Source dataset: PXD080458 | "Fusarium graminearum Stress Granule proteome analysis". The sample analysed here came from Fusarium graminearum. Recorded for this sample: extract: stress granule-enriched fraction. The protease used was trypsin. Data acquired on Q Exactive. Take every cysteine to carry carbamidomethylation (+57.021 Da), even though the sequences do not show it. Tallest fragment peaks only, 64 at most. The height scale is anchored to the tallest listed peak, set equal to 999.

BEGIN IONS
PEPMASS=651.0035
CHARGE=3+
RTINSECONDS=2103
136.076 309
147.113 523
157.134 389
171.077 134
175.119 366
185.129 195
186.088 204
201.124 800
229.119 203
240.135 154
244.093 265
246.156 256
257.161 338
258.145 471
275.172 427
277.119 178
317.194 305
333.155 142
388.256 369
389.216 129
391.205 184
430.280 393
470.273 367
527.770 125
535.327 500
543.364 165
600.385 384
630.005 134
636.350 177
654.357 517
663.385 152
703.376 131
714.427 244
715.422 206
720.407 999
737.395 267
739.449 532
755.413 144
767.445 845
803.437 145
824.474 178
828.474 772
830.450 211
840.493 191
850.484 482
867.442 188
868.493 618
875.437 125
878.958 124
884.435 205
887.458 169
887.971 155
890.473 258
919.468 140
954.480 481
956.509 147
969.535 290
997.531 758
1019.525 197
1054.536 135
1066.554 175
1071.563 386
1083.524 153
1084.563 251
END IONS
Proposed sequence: LAERPSLTESM(ox)GQFLQK (near certain, 99%)
Modified residues: oxidation on M11; Calculated monoisotopic mass: 1949.9881 Da; Precursor mass error: +0.3 ppm; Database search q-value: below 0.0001; Species: Gibberella zeae; Observed mass: 1949.989 Da
Ions assigned:
m/z 147.11: y1
m/z 157.13: a2
m/z 185.13: b2
m/z 186.09: int GQ
m/z 201.12: int SL
m/z 257.16: y2-H2O
m/z 258.15: y2-NH3
m/z 275.17: y2
m/z 333.16: int GQF
m/z 388.26: y3
m/z 470.27: b4
m/z 535.33: y4
m/z 636.35: b6-H2O
m/z 654.36: b6
m/z 663.39: y5
m/z 703.38: y6-NH3
m/z 720.41: y6
m/z 739.45: a7
m/z 767.45: b7
m/z 840.49: a8
m/z 850.48: b8-H2O
m/z 867.44: y7
m/z 868.49: b8
m/z 875.44: y15-NH3++
m/z 887.46: y16-CH4SO++
m/z 890.47: y8-CH4SO
m/z 919.47: y16++
m/z 954.48: y8
m/z 969.54: a9
m/z 997.53: b9
m/z 1019.53: y9-CH4SO
m/z 1066.55: b10-H2O
m/z 1083.52: y9
m/z 1084.56: b10